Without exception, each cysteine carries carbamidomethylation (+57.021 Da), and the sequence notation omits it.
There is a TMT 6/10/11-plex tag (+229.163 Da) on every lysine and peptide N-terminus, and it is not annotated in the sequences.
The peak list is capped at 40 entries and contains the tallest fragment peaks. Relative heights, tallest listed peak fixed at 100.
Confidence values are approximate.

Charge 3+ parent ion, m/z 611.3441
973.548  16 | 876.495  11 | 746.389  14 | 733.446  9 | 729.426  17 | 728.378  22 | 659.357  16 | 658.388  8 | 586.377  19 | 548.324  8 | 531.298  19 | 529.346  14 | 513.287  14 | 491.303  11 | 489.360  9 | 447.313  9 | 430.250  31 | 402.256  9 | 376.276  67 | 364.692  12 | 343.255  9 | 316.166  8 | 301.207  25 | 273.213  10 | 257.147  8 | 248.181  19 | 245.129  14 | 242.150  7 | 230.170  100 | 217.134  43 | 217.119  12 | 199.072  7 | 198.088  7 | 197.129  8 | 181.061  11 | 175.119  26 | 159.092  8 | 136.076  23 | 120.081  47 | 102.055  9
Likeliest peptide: AETQSLPFAEIQLR
ID confidence: 99%
PTMs: only the fixed ones | Chemical formula: C79[13C]4H135N20[15N]O25 | Calculated mass: 1831.0043 Da | Share of listed intensity explained: 65% | Bond coverage: 11 of 13 | Measured neutral mass: 1831.010 Da | Residues the ladder does not order: I11-L13
What each peak is:
* 102.055 = Imm-E
* 120.081 = Imm-F
* 175.119 = y1
* 217.134 = int PF-CO
* 230.170 = cleaved tag
* 242.150 = int IQ
* 245.129 = int PF
* 273.213 = a1
* 301.207 = b1
* 316.166 = int PFA
* 402.256 = a2
* 430.250 = b2
* 513.287 = b3-H2O
* 529.346 = y4
* 531.298 = b3
* 658.388 = y5
* 659.357 = b4
* 728.378 = b5-H2O
* 729.426 = y6
* 746.389 = b5
* 876.495 = y7
* 973.548 = y8

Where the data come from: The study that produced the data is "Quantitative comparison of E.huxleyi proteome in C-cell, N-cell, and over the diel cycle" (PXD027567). The sample was sourced from Emiliania huxleyi. Peptides were generated by digestion with trypsin. Tandem mass spectra were obtained on Q Exactive HF by means of HCD fragmentation.